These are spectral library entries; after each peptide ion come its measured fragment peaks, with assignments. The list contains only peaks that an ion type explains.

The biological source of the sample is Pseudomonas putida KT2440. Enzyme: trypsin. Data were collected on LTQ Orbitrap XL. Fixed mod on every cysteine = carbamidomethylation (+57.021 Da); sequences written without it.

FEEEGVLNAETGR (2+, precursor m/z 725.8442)
120.081 64 Imm-F
241.082 8 internal EE-H2O
249.123 72 a2
259.092 13 internal EE
277.118 80 b2
333.189 13 y3
406.162 22 b3
462.233 7 y4
533.270 21 y5
647.311 54 y6
760.394 100 y7
859.468 12 y8
916.482 70 y9
1045.525 37 y10
1174.571 46 y11
Assignment confidence: very high, 99%

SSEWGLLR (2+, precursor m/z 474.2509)
84.045 10 Imm-E-H2O
86.097 100 Imm-L/I
102.055 61 Imm-E
147.076 47 a2
157.061 36 b2-H2O
159.091 40 Imm-W
175.071 39 b2
175.118 28 y1
286.104 26 b3-H2O
288.202 18 y2
458.308 93 y4
644.387 90 y5
773.427 39 y6
Assignment confidence: very high, 99%